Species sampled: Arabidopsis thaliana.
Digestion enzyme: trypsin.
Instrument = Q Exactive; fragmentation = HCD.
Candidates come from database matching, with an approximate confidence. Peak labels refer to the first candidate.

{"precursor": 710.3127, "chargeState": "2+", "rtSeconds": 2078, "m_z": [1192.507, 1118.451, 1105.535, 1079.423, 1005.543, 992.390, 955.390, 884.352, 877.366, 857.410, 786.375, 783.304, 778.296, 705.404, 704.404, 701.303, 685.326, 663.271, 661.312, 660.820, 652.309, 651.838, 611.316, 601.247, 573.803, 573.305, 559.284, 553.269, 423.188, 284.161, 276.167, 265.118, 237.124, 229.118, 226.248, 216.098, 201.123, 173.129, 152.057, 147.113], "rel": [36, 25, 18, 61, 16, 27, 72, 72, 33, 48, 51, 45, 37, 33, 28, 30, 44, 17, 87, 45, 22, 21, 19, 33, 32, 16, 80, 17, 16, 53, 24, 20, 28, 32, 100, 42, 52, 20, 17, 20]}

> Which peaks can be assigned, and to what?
{"276.167": "y2 +TR", "559.284": "y5 +PGE", "783.304": "y7 +GS(+79.97)", "884.352": "y8 +T", "955.390": "y9 +A", "1118.451": "y10 +Y", "201.123": "b2 +LS", "685.326": "y7-H3PO4", "786.375": "y8-H3PO4", "857.410": "y9-H3PO4", "601.247": "y11-H2O++", "284.161": "b3-H2O", "173.129": "a2", "701.303": "p-H2O++", "237.124": "int TY-CO", "265.118": "int TY", "423.188": "int STYA"}

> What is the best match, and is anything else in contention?
#1 LSTYATGS(+79.97)PGETR | very high, 99%

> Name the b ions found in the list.
b2.

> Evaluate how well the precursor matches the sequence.
theoretical_mz=710.3112; error=+2.1 ppm.

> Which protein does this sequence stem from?
Potassium transporter 1 (POT1, O22397), residues 125 to 137.

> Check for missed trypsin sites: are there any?
Count: 0.